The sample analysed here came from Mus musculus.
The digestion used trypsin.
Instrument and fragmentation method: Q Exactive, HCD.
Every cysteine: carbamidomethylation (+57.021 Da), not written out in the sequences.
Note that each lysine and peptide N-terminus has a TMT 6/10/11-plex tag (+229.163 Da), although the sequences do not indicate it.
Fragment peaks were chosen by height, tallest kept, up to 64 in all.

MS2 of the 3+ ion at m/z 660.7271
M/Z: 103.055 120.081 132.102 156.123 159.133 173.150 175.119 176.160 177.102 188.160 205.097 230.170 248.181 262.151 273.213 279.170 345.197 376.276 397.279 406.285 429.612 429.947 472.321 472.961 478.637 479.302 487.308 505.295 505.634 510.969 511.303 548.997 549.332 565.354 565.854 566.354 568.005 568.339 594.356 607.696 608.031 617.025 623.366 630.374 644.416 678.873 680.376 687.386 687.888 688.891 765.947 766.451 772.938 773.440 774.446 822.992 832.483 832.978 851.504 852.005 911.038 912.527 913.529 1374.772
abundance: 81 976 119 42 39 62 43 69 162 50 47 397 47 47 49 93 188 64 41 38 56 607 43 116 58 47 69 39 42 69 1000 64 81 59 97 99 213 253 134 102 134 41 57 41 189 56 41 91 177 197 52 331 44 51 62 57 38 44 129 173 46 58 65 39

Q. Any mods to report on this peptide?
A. None to report.

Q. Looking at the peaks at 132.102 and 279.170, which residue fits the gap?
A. Observed 147.068, residue mass 147.068, matched to phenylalanine (F).

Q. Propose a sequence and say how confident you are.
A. DKLKDEDLGFL
Confidence: 99%

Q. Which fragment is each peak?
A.
- 132.102: y1
- 279.170: y2
- 345.197: b1
- 644.416: b5^2+
- 766.451: b7^2+
- 822.992: b8^2+
- 851.504: b9^2+
- 120.081: Imm-F
- 230.170: tag ion
- 852.005: b9^2+ 13C

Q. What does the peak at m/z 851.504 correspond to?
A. The peak at m/z 851.504 comes from b9^2+, that is, the first 9 residues (DKLKDEDLG), charge 2+.

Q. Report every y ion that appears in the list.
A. y1 and y2.

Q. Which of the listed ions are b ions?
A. b1, b5, b7, b8 and b9.